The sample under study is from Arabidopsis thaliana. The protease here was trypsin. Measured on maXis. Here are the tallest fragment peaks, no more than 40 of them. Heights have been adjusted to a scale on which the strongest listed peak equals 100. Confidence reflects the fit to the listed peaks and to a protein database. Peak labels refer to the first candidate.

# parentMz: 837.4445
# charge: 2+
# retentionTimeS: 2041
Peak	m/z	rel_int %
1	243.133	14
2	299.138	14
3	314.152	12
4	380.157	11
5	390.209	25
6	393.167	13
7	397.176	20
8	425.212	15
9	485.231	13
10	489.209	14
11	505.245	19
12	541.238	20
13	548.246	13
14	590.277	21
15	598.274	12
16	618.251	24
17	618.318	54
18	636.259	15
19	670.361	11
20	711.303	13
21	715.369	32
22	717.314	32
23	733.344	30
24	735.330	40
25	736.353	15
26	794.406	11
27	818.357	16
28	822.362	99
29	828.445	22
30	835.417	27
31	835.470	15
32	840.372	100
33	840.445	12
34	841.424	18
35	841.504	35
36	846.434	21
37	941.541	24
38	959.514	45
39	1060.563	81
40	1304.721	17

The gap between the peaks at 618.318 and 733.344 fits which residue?
With a residue mass of 115.027, aspartate (D) matches the gap of 115.026.

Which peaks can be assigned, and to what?
390.21 -> y3 +NTR | 505.25 -> y4 +D | 618.32 -> y5 +I | 733.34 -> y6 +D | 846.43 -> y7 +L | 959.51 -> y8 +L | 1060.56 -> y9 +T | 715.37 -> b7 | 828.45 -> b8 +L | 941.54 -> b9 +L

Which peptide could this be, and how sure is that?
TVGNNKTLLDIDNTR
Chance of being right: 99%
Could also be: n/a